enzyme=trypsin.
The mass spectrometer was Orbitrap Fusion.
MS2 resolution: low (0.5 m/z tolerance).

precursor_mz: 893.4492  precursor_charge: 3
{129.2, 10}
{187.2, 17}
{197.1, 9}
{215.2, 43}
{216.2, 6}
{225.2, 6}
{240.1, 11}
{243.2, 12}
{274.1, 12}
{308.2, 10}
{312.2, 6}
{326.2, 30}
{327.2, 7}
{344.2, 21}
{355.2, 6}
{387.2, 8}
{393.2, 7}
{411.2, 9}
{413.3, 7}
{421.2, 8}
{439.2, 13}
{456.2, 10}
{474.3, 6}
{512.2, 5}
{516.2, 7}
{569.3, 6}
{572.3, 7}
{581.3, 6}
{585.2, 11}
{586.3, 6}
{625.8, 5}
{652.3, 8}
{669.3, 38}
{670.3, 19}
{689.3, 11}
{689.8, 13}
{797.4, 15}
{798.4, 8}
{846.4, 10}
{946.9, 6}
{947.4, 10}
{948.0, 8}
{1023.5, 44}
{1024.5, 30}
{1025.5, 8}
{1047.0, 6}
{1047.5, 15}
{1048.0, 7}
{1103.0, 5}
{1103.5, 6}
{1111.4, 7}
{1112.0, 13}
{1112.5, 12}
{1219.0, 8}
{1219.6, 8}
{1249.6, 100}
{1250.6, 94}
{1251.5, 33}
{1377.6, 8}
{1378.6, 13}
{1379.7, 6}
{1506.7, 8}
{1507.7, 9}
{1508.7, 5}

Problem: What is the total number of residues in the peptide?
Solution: 23 residues.

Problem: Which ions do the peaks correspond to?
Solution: 215.2 = a2+, 225.2 = b2-H2O+, 243.2 = b2+, 326.2 = b3-H2O+, 344.2 = b3+, 439.2 = b4-H2O+, 512.2 = y8++, 569.3 = b5-NH3+, 572.3 = y4+, 652.3 = y5-NH3+, 669.3 = y5+, 670.3 = y5+ M+1, 689.8 = y11++, 797.4 = y6+, 798.4 = y6+ M+1, 846.4 = y14++, 947.4 = y16++, 1023.5 = y8+, 1024.5 = y8+ M+1, 1047.5 = y18++, 1112.0 = y19++, 1219.0 = y21++, 1249.6 = y10+, 1250.6 = y10+ M+1, 1377.6 = y11+, 1506.7 = y12+, 1507.7 = y12+ M+1

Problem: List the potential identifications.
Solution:
* EITIESISDAIEKPEPEQPPNWR 99%

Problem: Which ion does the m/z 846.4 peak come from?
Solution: Peak at m/z 846.4, assigned y14++: the last 14 residues (AIEKPEPEQPPNWR), charge 2+.

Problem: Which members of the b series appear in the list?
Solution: b2 and b3.

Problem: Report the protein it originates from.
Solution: Cytochrome c oxidase subunit 1 (Tery_0277, Q119R5), residues 3 to 25.

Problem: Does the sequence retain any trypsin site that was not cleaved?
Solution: Zero.